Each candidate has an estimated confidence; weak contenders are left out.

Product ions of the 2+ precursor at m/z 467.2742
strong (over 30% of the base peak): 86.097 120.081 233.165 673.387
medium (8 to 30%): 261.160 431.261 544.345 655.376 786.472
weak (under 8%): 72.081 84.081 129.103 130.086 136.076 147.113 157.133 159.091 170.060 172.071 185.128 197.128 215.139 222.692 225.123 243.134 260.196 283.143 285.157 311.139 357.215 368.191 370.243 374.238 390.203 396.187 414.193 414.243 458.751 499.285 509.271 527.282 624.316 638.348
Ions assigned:
  147.11 y1
  260.20 y2
  374.24 y3
  431.26 y4
  544.35 y5
  673.39 y6
  786.47 y7
  261.16 b2
  390.20 b3
  129.10 y1-H2O
  130.09 y1-NH3
  357.22 y3-NH3
  655.38 y6-H2O
  233.17 a2
  172.07 int GN
  215.14 int LE-CO
  225.12 int LE-H2O
  243.13 int LE
  285.16 int IGN
  84.08 Imm-K-NH3
  86.10 Imm-L/I
  120.08 Imm-F
Shortlist:
  FLEIGNLK (99%)
Chemical formula: C44H72N10O12 | Precursor error: +0.8 ppm | Explained intensity: 89% | Backbone bonds with an ion: 7 of 7 | Observed mass: 932.534 Da

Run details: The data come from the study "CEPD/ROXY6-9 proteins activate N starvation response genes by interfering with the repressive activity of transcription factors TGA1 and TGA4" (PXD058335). Species sampled: Arabidopsis thaliana. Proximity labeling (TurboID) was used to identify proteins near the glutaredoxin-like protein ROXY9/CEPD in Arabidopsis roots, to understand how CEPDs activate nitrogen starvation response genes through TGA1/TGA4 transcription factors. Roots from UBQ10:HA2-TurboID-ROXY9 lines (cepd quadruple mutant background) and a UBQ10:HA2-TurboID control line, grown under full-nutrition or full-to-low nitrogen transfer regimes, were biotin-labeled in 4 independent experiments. The sample: strain: Col-0; material: root; treatment: biotin 150 µM, 1 h; extract: streptavidin pull-down of biotinylated proteins. Protease used: trypsin. Analysis was carried out on Q Exactive HF. These are deconvoluted peaks, so an ion of higher charge, the precursor included, can appear at its 1+ m/z.